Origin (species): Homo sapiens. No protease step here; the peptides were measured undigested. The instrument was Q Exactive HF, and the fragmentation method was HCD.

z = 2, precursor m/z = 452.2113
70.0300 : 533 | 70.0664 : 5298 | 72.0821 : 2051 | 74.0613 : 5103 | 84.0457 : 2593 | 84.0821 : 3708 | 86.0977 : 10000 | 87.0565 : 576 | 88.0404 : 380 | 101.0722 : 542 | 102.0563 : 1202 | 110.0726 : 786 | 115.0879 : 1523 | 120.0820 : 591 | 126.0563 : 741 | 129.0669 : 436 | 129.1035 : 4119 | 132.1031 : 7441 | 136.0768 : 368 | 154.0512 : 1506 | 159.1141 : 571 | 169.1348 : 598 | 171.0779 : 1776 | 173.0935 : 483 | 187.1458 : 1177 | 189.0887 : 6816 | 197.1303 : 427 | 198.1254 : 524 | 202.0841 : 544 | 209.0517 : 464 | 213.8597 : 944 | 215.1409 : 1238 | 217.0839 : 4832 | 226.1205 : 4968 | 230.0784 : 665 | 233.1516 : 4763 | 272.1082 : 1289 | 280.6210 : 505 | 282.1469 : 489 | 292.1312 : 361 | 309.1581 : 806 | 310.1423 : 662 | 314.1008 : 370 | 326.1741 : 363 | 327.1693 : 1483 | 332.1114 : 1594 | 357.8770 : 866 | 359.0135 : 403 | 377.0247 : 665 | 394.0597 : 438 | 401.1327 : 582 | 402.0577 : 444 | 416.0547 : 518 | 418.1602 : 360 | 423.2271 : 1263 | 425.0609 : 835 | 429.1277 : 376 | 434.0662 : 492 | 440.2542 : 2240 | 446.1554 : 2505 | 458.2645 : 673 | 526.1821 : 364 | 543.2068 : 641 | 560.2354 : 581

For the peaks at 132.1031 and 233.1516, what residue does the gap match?
Measured gap 101.0485 versus residue mass 101.0477: a match to threonine (T).

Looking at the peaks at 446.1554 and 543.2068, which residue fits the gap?
The peaks are 97.0514 apart, matching proline (P) with residue mass 97.0528.

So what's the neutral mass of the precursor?
In daltons, 902.408, from (m/z − 1.00728) × 2.

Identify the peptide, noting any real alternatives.
SEDNPQTL (prob. 0.99)

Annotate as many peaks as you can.
132.1031 = y1+; 233.1516 = y2+; 458.2645 = y4+; 217.0839 = b2+; 332.1114 = b3+; 446.1554 = b4+; 543.2068 = b5+; 215.1409 = y2-H2O+; 440.2542 = y4-H2O+; 314.1008 = b3-H2O+; 429.1277 = b4-NH3+; 526.1821 = b5-NH3+; 189.0887 = a2+; 418.1602 = a4+; 198.1254 = PQ-CO internal; 202.0841 = DN-CO internal; 226.1205 = PQ internal; 230.0784 = DN internal; 309.1581 = PQT-H2O internal; 327.1693 = PQT internal; 70.0664 = imm P; 74.0613 = imm T; 84.0457 = imm E-H2O; 86.0977 = imm L/I; 87.0565 = imm N; 88.0404 = imm D; 101.0722 = imm Q; 102.0563 = imm E